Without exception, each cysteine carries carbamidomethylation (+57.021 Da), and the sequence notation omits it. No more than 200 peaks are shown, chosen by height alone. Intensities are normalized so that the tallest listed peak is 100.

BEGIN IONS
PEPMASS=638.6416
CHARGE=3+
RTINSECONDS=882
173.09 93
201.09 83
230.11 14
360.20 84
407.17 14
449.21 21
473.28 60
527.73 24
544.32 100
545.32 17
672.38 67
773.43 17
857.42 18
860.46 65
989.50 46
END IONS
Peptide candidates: {"AEAM(ox)QHQIESTQAIGQR": "99%"}
Molecular formula: C77H128N26O29S
Calculated mass: 1912.9061 Da
Error: -1.6 ppm
Explained intensity: 95%
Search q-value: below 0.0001
From protein: Intermediate filament-like cell shape determinant creS (creS, A0A0H3CD98)
Protein's organism: Caulobacter vibrioides
Precursor neutral mass: 1912.903 Da
Order not shown by the fragments: A1-E2, A3-I8, G15-R17
Ion assignments: 544.32: y5; 173.09: a2; 360.20: y3; 201.09: b2; 672.38: y6; 860.46: y8; 473.28: y4; 989.50: y9; 527.73: b9^2; 857.42: y15^2; 545.32: y5+i; 773.43: y7; 230.11: internal-TQ

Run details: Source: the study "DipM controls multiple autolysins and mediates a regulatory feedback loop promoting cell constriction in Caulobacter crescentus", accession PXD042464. Species: Caulobacter vibrioides. The digest was prepared with trypsin. The instrument was Q Exactive Plus, and the fragmentation method was HCD.